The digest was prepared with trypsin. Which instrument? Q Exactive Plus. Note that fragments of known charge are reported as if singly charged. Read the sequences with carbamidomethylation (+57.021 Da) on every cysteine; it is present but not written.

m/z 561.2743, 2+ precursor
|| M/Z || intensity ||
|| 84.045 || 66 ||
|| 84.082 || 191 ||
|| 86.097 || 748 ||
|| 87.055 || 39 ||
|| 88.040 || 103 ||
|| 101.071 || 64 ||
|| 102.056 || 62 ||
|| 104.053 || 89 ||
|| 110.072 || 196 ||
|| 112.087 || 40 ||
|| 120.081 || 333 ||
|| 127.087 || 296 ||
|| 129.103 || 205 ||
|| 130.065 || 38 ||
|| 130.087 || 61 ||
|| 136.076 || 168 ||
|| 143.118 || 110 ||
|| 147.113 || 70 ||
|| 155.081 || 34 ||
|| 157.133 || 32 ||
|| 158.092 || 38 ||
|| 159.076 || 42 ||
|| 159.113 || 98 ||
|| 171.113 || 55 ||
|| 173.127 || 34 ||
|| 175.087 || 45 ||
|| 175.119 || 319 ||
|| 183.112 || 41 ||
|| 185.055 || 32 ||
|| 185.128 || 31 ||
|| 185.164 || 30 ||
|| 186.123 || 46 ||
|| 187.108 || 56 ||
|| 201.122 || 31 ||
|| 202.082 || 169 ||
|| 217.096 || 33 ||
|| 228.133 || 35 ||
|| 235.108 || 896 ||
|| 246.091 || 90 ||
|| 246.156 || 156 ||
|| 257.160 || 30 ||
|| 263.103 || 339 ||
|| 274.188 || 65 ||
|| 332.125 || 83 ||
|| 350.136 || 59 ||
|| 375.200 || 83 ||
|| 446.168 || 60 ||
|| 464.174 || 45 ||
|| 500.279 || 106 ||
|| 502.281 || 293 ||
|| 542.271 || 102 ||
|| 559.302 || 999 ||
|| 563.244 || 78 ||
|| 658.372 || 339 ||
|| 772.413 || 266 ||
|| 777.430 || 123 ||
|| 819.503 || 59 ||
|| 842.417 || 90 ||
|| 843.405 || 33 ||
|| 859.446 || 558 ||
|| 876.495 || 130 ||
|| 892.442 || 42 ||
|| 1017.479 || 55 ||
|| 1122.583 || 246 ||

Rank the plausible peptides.
DFSNVGPMVR
Est. probability: 99%

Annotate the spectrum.
ion	m/z
y5	559.302
a2	235.108
y8	859.446
y6	658.372
b2	263.103
imm. F	120.081
y1	175.119
GP-CO internal	127.087
y4	502.281
y7	772.413
SN internal	202.082
a1	88.040
y5-NH3	542.271
y8-NH3	842.417
imm. M	104.053
b3-H2O	332.125
b5	563.244
y2	274.188
b4-H2O	446.168
b3	350.136
b4	464.174
imm. R-NH3	112.087
imm. N	87.055
y1-NH3	158.092
GP internal	155.081
y2-NH3	257.160

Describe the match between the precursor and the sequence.
Theoretical m/z = 561.2740, thus error = +0.5 ppm.

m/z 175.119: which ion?
Assignment for m/z 175.119: y1, i.e. the last residue (R), charge 1+.

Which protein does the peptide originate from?
Hydrogenase 3 large subunit (hycE, C8ZL21), residues 386 to 395 (not unique: other genes encoding it, 4).

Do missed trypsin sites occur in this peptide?
None were missed.